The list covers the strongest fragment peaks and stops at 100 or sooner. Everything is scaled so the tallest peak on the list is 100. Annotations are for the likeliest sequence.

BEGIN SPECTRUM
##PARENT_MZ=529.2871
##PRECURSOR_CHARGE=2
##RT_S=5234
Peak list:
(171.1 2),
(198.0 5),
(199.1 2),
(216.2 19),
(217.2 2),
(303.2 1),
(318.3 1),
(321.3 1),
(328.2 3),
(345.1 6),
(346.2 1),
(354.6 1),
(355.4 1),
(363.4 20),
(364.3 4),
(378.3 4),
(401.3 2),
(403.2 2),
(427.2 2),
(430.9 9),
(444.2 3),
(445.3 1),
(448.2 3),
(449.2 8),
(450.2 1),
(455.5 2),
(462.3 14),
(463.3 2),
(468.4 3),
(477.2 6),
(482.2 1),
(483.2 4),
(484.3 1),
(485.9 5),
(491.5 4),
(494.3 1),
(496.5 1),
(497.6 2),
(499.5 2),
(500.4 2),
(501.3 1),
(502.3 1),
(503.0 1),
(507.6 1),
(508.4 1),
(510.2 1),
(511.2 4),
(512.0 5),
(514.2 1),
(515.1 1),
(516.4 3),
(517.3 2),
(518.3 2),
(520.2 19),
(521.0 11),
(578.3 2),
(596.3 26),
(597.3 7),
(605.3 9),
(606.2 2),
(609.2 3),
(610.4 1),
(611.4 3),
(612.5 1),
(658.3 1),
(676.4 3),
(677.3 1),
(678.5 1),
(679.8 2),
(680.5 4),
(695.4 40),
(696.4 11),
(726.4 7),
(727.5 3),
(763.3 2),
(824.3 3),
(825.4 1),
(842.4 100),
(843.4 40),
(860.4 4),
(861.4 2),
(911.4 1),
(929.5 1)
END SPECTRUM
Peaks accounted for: 198.0 = b2-H2O+ | 216.2 = b2+ | 345.1 = b3-H2O+ | 363.4 = b3+ | 364.3 = b3+ 13C | 378.3 = y4+ | 444.2 = b4-H2O+ | 449.2 = y5+ | 450.2 = y5+ 13C | 462.3 = b4+ | 463.3 = b4+ 13C | 485.9 = y9++ | 520.2 = parent-H2O++ | 596.3 = y6+ | 597.3 = y6+ 13C | 609.2 = b5+ | 610.4 = b5+ 13C | 680.5 = b6+ | 695.4 = y7+ | 696.4 = y7+ 13C | 842.4 = y8+ | 843.4 = y8+ 13C
Sequences that fit:
- SKFVFAGSSK - 99%
Chemical formula: C49H76N12O14
Calculated monoisotopic mass: 1056.5604 Da
Observed mass: 1056.560 Da
Order not shown by the fragments: G7-K10

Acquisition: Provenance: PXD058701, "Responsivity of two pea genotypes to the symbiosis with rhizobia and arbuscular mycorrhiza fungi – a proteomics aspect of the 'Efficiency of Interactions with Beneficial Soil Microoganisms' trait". Taxonomy: Lathyrus oleraceus. The sample: strain: k-3358 (low responsive); material: root; treatment: Rhizobium leguminosarum bv. viciae RCAM 1026 + arbuscular mycorrhizal fungi; time: 4 weeks growth; medium: non-sterile soil. The digesting enzyme was trypsin. Fragmentation: CID; instrument: LTQ Orbitrap. Fragments were measured at unit resolution, so match them within 0.5 m/z.